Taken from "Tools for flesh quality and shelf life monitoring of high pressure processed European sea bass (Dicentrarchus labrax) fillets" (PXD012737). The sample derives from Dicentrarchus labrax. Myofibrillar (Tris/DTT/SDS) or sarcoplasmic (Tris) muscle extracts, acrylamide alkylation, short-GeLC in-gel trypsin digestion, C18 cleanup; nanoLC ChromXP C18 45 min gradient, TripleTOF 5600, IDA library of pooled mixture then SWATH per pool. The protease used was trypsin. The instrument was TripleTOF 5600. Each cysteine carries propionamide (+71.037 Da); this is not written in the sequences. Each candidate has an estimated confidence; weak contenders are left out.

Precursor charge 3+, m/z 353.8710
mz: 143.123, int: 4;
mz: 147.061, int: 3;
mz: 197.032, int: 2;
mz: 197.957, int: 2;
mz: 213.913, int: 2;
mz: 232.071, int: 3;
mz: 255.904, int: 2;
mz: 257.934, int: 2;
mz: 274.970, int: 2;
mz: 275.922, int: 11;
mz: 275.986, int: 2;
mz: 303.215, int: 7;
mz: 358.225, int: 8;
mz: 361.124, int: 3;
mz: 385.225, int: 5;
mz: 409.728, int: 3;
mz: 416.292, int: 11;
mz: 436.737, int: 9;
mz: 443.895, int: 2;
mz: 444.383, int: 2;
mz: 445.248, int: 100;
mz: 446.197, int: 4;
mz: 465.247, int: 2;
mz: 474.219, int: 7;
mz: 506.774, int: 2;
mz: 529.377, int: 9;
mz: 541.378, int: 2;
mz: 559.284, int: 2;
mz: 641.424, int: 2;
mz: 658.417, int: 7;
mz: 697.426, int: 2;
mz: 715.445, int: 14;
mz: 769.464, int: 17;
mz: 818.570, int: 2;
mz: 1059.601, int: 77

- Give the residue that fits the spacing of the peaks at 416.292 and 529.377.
  The spacing of 113.085 matches leucine or isoleucine (L/I), whose residue mass is 113.084.

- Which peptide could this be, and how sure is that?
  GLCGEIIKR
Reliability: 99%

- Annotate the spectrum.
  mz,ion
303.215,y2
358.225,y6²⁺
416.292,y3
436.737,y7-NH3²⁺
445.248,y7²⁺
529.377,y4
658.417,y5
697.426,y6-H2O
715.445,y6

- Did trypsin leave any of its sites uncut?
  1, C-terminal to K8.

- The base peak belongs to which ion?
  m/z 445.248: y7²⁺, the last 7 residues (CGEIIKR), charge 2+.

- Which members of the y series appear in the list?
  y2, y3, y4, y5, y6 and y7.

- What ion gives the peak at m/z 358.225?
  m/z 358.225 is assigned as y6²⁺, that is, the last 6 residues (GEIIKR), charge 2+.